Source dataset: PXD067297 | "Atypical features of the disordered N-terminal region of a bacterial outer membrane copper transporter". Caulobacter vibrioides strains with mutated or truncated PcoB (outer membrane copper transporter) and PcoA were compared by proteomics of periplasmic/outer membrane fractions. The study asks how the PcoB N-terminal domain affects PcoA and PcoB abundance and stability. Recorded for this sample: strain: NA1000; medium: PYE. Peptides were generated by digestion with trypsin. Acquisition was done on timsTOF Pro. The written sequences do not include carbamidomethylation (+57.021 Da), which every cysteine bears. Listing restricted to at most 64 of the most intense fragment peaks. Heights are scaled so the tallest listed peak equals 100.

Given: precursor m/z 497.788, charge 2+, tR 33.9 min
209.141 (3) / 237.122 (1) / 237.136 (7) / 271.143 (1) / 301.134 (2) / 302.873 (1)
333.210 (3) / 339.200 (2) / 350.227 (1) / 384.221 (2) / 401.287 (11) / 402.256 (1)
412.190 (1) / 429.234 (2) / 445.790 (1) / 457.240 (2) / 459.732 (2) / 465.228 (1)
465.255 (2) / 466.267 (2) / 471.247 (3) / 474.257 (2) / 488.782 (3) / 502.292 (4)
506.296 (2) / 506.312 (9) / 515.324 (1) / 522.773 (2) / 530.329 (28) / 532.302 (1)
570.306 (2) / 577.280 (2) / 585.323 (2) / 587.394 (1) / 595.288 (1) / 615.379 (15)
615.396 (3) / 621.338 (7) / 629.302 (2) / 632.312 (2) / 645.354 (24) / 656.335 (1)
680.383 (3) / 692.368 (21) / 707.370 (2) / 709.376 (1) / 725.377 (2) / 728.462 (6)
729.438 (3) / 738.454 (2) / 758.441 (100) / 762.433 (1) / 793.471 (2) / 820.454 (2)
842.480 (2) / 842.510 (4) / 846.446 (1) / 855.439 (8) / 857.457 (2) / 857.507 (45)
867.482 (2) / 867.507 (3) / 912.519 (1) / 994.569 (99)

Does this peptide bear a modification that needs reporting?
None.

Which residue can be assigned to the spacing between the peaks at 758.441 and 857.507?
The gap amounts to 99.066; the matching residue is valine (V) at residue mass 99.068.

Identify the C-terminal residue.
R = arginine.

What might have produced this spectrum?
HVLDELLR (99%)

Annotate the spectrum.
- 401.287: y(3) +LLR
- 530.329: y(4) +E
- 645.354: y(5) +D
- 758.441: y(6) +L
- 857.507: y(7) +V
- 237.136: b(2) +HV
- 707.370: b(6)
- 820.454: b(7) +L
- 209.141: a(2)
- 488.782: parent-H2O++
- 994.569: parent
- 471.247: internal LDEL

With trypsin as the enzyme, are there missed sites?
No missed sites.

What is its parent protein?
Methyltransferase (CCNA_00558, A0A0H3C502), residues 98 to 105.